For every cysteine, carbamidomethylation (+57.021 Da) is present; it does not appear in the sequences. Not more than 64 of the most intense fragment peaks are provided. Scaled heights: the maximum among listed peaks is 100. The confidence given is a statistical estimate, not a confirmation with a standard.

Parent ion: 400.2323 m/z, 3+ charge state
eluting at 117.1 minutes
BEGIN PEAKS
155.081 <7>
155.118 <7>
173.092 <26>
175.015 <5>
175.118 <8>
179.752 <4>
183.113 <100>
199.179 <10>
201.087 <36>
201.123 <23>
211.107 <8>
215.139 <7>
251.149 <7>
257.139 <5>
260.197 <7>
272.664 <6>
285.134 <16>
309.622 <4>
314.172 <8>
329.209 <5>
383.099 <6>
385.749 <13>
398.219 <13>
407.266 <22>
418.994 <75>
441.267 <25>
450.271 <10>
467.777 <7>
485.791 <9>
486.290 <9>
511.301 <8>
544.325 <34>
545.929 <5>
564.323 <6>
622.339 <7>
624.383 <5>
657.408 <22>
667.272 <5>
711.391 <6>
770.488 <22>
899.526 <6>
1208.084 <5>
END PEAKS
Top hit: EVAELIHFLK, 0.99
Modifications: none | Molecular formula: C57H91N13O15 | Theoretical neutral mass: 1197.6758 Da | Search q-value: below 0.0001 | Protein match: 3-deoxy-D-manno-octulosonate 8-phosphate phosphatase (aq_2171, O67920) | Protein positions: 152-161 | Protein's organism: Aquifex aeolicus | Precursor neutral mass: 1197.675 Da | Residues the ladder does not order: E1-V2, L9-K10
Marked peaks:
BEGIN PEAKS
155.081 <7> [unknown]
155.118 <7> [unknown]
173.092 <26> [unknown]
175.015 <5> [unknown]
175.118 <8> [unknown]
179.752 <4> [unknown]
183.113 <100> [unknown]
199.179 <10> [unknown]
201.087 <36> [unknown]
201.123 <23> [a2]
211.107 <8> [b2-H2O]
215.139 <7> [unknown]
251.149 <7> [unknown]
257.139 <5> [unknown]
260.197 <7> [y2]
272.664 <6> [y4++]
285.134 <16> [unknown]
309.622 <4> [unknown]
314.172 <8> [internal AEL]
329.209 <5> [y5++]
383.099 <6> [unknown]
385.749 <13> [y6++]
398.219 <13> [internal IHF]
407.266 <22> [y3]
418.994 <75> [unknown]
441.267 <25> [y7-H2O++]
450.271 <10> [y7++]
467.777 <7> [unknown]
485.791 <9> [y8++]
486.290 <9> [y8++ 13C]
511.301 <8> [internal LIHF]
544.325 <34> [y4]
545.929 <5> [unknown]
564.323 <6> [unknown]
622.339 <7> [unknown]
624.383 <5> [unknown]
657.408 <22> [y5]
667.272 <5> [unknown]
711.391 <6> [unknown]
770.488 <22> [y6]
899.526 <6> [y7]
1208.084 <5> [unknown]
END PEAKS

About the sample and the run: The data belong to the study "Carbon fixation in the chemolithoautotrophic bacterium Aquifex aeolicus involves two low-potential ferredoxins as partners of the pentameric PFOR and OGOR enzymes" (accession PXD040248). Sample source (organism): Aquifex aeolicus. Recorded for this sample: strain: VF5; material: cells; medium: SME mineral medium with thiosulfate under H2/CO2; time: late exponential phase; extract: total protein extract (5% SDS), S-Trap digestion. The protease used was trypsin. Instrument: Q Exactive (fragmentation by HCD).